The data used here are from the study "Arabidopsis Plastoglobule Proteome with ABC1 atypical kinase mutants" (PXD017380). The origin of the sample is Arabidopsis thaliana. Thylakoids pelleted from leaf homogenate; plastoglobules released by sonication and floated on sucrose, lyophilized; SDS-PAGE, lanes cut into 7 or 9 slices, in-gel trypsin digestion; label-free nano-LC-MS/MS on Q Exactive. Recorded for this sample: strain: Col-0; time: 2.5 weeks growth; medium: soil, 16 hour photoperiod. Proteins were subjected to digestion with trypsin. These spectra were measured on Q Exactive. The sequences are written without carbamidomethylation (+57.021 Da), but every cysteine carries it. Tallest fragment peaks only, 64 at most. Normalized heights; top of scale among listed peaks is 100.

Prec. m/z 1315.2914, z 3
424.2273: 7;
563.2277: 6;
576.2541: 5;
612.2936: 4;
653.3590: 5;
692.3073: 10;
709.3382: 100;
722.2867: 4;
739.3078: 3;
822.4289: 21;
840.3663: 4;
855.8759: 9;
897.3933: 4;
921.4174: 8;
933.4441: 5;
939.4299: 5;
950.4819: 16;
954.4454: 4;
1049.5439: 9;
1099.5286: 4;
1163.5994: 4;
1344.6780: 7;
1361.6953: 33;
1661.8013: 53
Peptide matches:
1. MGGTTQYTVNNQMVNATLMNIADNPTNVQLPGMYNK: fairly confident
Mods: none
Molecular formula: C166H267N47O56S4
Calculated mass: 3942.8373 Da
Matched intensity: 92%
Measured neutral mass: 3942.852 Da
Residues whose order the peaks leave open: M1-Q6, N10-I21, A22-N24, P25-T26, G32-M33, Y34-K36
Fragment matches: y6+ (709.34); y15+ (1661.80); y12+ (1361.70); y7+ (822.43); y8+ (950.48); y6-NH3+ (692.31); y9+ (1049.54); b9-H2O+ (921.42); y3+ (424.23); y12-NH3+ (1344.68); internal PGMYN (563.23); b9+ (939.43); y8-NH3+ (933.44); b6+ (576.25); y10+ (1163.60); b8+ (840.37); b7-NH3+ (722.29); y5+ (612.29); b7+ (739.31)